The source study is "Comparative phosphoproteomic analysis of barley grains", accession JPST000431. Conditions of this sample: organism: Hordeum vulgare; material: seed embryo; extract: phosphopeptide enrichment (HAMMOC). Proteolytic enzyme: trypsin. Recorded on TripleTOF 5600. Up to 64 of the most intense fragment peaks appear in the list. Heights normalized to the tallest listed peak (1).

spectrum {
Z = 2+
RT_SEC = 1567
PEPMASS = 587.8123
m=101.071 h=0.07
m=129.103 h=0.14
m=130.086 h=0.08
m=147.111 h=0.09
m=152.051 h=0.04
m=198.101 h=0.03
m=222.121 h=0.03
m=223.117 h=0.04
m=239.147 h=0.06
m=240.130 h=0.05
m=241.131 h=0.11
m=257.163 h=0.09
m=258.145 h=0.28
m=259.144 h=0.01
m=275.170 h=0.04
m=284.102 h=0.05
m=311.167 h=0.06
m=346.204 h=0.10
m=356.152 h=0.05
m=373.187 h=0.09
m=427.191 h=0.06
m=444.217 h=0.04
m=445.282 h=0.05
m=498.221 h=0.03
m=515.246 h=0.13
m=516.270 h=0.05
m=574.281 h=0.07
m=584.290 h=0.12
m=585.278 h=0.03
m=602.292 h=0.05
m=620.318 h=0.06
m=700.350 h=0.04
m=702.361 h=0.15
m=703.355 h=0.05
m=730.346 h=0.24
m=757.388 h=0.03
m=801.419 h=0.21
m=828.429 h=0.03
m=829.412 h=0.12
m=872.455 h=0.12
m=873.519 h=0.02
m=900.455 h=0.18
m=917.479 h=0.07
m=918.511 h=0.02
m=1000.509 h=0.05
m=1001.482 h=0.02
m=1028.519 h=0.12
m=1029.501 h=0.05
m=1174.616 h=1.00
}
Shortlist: {"TRDAASQVAQK": "secure"}
Mods: none; Elemental formula: C47H83N17O18; Monoisotopic mass: 1173.6102 Da; Precursor mass error: -0.1 ppm; Intensity explained: 74%
Annotated peaks: 101.071 is imm. Q; 129.103 is y_1-H2O; 130.086 is y_1-NH3; 147.111 is y_1; 241.131 is b_2-NH3; 257.163 is y_2-H2O; 258.145 is y_2-NH3; 275.170 is y_2; 346.204 is y_3; 356.152 is b_3-NH3; 373.187 is b_3; 427.191 is b_4-NH3; 444.217 is b_4; 445.282 is y_4; 584.290 is b_6-H2O; 602.292 is b_6; 730.346 is b_7; 801.419 is a_8; 829.412 is b_8; 872.455 is a_9; 900.455 is b_9; 917.479 is y_9; 1028.519 is b_10; 1174.616 is precursor